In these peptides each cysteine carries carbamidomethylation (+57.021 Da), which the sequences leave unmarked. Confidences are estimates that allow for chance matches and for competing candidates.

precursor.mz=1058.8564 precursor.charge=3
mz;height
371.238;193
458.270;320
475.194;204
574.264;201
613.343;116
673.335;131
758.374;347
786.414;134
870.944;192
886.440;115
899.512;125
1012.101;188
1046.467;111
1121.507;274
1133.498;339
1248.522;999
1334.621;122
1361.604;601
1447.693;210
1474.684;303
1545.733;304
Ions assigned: 371.24 [y_3 +PVR] | 458.27 [y_4 +S] | 758.37 [y_7 +GQD] | 886.44 [y_8 +Q] | 1046.47 [y_9 +C] | 1133.50 [y_10 +S] | 1248.52 [y_11 +D] | 1361.60 [y_12 +I] | 1474.68 [y_13 +L] | 1545.73 [y_14 +A] | 475.19 [b_4] | 574.26 [b_5 +V] | 673.34 [b_6 +V] | 786.41 [b_7 +L] | 899.51 [b_8 +L]
Shortlist:
1. TCNVVVLLSGSGSNLQALIDSCQGQDSPVR, 0.99
PTMs: only the fixed ones
Error: +0.9 ppm
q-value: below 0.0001
Protein: Phosphoribosylglycinamide formyltransferase (purN, Q88MB0)
Location: 5-34
Protein's organism: Pseudomonas putida
Measured neutral mass: 3173.547 Da
Residues whose order the peaks leave open: T1-V4, S9-Q16, G24-D26, P28-R30

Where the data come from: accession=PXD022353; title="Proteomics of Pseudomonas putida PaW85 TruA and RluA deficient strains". Material from Pseudomonas putida KT2440 was analysed. Recorded for this sample: strain: PaW85 (KT2440 isogenic); material: whole cells; genotype: wild type; medium: M9 glucose + casamino acids; time: mid-log phase. Enzyme: trypsin. Instrument used: LTQ Orbitrap XL.